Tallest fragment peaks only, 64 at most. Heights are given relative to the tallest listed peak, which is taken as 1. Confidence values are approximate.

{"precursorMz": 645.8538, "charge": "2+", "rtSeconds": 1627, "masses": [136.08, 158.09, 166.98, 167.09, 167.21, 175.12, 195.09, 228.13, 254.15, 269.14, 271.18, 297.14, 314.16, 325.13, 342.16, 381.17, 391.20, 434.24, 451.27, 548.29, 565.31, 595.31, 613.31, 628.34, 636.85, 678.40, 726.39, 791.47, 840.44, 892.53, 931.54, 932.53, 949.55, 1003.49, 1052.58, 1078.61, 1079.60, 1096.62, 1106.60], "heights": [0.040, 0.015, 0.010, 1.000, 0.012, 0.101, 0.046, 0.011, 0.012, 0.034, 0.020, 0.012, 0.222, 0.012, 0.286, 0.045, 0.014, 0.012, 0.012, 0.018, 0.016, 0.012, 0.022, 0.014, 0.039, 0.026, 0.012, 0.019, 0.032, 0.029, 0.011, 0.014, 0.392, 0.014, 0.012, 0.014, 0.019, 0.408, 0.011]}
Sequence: H[Carbamidomethyl]FGTILNYLR
Probability: 0.85
Explained intensity: 94%; Cleavages seen: 9 of 9
Fragment ions:
- 175.12: y1
- 451.27: y3
- 565.31: y4
- 678.40: y5
- 791.47: y6
- 892.53: y7
- 949.55: y8
- 1096.62: y9
- 342.16: b2
- 613.31: b5
- 726.39: b6
- 840.44: b7
- 1003.49: b8
- 158.09: y1-17
- 271.18: y2-17
- 434.24: y3-17
- 548.29: y4-17
- 931.54: y8-18
- 932.53: y8-17
- 1078.61: y9-18
- 1079.60: y9-17
- 381.17: b3-18
- 595.31: b5-18
- 167.09: a1
- 314.16: a2
- 636.85: prec-18^2
- 228.13: internal-LN
- 391.20: internal-LNY
- 136.08: immonium Y

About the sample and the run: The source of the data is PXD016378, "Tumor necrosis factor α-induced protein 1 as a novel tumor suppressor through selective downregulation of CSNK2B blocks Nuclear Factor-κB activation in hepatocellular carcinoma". Sample from Homo sapiens. Anti-Myc co-immunoprecipitation from MHCC97H cells expressing Myc-TNFAIP1; SDS-PAGE, gel slices reduced (DTT), alkylated (IAM), trypsin digested, C18 desalted; EASY-nLC 1200 with Q Exactive HF-X. Sample details: strain: MHCC97H; material: cells; genotype: overexpression of Myc-tagged TNFAIP1; treatment: anti-Myc co-immunoprecipitation; extract: anti-Myc pull-down, in-gel tryptic digest. Enzymatic digestion was performed using trypsin. Fragmentation by HCD; spectra measured on Q Exactive HF-X.